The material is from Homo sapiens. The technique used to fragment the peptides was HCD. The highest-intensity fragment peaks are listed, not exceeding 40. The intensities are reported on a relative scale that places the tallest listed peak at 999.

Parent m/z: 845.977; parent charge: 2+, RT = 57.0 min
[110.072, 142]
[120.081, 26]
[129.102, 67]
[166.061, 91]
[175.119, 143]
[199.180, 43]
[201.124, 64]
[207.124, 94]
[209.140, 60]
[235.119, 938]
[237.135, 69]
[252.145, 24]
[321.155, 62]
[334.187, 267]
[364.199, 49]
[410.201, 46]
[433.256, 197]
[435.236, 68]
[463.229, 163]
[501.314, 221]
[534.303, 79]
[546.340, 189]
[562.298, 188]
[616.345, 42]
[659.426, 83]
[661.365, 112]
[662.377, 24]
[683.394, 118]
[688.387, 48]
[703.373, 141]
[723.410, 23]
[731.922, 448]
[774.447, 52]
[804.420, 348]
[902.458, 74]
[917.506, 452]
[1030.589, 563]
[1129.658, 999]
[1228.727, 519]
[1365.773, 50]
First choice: LDPHVVLLTSDNVIR [very high]
Modified residues: none; Formula: C75H127N21O23; Calculated mass: 1689.9414 Da; Intensity explained: 93%; Backbone bonds with an ion: 11 of 14; Source protein: Nuclear pore complex protein Nup88 (NUP88, Q99567); Neutral mass: 1689.939 Da
Fragment assignments: {"175.119": "y1+", "501.314": "y4+", "616.345": "y5+", "703.373": "y6+", "804.420": "y7+", "917.506": "y8+", "1030.589": "y9+", "1129.658": "y10+", "1228.727": "y11+", "1365.773": "y12+", "683.394": "y12++", "731.922": "y13++", "463.229": "b4+", "562.298": "b5+", "661.365": "b6+", "774.447": "b7+", "723.410": "y13-NH3++", "201.124": "a2+", "435.236": "a4+", "534.303": "a5+", "207.124": "PH-CO internal", "209.140": "HV-CO internal", "235.119": "PH internal", "237.135": "HV internal", "334.187": "PHV internal", "433.256": "PHVV internal", "546.340": "PHVVL internal", "659.426": "PHVVLL internal", "110.072": "imm H"}